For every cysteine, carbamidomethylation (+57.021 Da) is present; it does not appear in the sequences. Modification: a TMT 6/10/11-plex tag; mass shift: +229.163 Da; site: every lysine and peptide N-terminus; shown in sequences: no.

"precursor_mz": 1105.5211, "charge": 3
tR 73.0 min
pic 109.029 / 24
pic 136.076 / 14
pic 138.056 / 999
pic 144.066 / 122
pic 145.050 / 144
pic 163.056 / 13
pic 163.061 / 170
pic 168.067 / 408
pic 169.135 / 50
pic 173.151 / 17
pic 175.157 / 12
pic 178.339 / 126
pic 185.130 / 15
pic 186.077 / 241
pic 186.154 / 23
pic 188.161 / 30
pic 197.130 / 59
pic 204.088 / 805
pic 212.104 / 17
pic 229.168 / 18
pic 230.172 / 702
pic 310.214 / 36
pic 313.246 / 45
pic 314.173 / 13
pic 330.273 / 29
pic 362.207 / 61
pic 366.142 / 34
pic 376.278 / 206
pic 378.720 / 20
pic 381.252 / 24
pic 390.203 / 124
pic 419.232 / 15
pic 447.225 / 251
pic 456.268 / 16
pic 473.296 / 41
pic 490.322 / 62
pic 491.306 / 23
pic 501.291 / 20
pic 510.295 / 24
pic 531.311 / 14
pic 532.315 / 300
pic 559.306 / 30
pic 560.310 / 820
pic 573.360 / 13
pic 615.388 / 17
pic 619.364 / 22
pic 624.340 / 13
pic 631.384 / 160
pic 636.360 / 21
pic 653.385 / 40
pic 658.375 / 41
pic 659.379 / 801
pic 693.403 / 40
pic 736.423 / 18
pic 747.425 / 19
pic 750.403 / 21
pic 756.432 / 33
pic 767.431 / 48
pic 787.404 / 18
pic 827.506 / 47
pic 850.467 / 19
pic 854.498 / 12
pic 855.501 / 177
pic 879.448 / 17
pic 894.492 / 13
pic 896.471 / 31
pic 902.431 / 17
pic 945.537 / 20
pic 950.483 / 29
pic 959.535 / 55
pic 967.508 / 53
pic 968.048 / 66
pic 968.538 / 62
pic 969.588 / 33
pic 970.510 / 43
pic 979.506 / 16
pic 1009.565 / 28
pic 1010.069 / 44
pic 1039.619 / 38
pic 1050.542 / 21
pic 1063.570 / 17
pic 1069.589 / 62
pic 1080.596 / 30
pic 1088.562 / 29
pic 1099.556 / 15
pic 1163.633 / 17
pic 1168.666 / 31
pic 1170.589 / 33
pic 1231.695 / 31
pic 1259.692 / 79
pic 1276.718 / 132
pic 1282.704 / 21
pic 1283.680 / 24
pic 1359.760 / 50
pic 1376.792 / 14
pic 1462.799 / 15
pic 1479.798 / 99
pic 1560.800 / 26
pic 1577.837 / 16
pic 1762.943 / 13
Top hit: CGLVPVLAENYN[Glycan:HexNAc2Hex6]K selected as M+1 (confidence 90%)
Modified residues: an N-glycan of composition HexNAc2Hex6 on N12
Molecular formula: C133[13C]8H231N21[15N]2O64S
Theoretical neutral mass: 3312.5458 Da
Share of listed intensity explained: 81%
Cleavages seen: 12 of 12
Observed mass: 3313.541 Da (M+1 peak)
Residues the ladder does not order: none
Assigned peaks:
imm Y: 136.08
HexNAc fragment oxonium: 138.06
HexNAc fragment oxonium: 144.07
HexNAc-2H2O oxonium: 168.07
internal VP-CO: 169.14
internal LA: 185.13
HexNAc-H2O oxonium: 186.08
internal VP: 197.13
HexNAc oxonium: 204.09
cleaved tag: 230.17
internal LVP: 310.21
internal LAE: 314.17
a1: 362.21
HexHexNAc oxonium: 366.14
y1: 376.28
internal PVLA: 381.25
b1: 390.20
a2: 419.23
b2: 447.23
y2-NH3: 473.30
y2: 490.32
internal PVLAE: 510.30
a3: 532.32
b3: 560.31
internal PVLAEN: 624.34
a4: 631.38
y3-NH3: 636.36
y3: 653.39
b4: 659.38
y11-NH3(2+): 736.42
y4-NH3: 750.40
b5: 756.43
y4: 767.43
a6: 827.51
b6: 855.50
y5-NH3: 879.45
y5: 896.47
y6-NH3: 950.48
y6: 967.51
Y0(2+): 968.05
b8: 1039.62
y7-NH3: 1063.57
Y1(2+): 1069.59
y7: 1080.60
b9: 1168.67
y9-NH3: 1259.69
y9: 1276.72
b10: 1282.70

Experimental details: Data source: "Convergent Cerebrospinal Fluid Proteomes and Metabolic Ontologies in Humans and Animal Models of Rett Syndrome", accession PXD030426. Organisms in this study: Homo sapiens and Rattus norvegicus. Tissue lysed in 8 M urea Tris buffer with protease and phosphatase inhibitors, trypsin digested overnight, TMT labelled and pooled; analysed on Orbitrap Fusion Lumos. enzyme=trypsin. Measured on Orbitrap Fusion Lumos (HCD).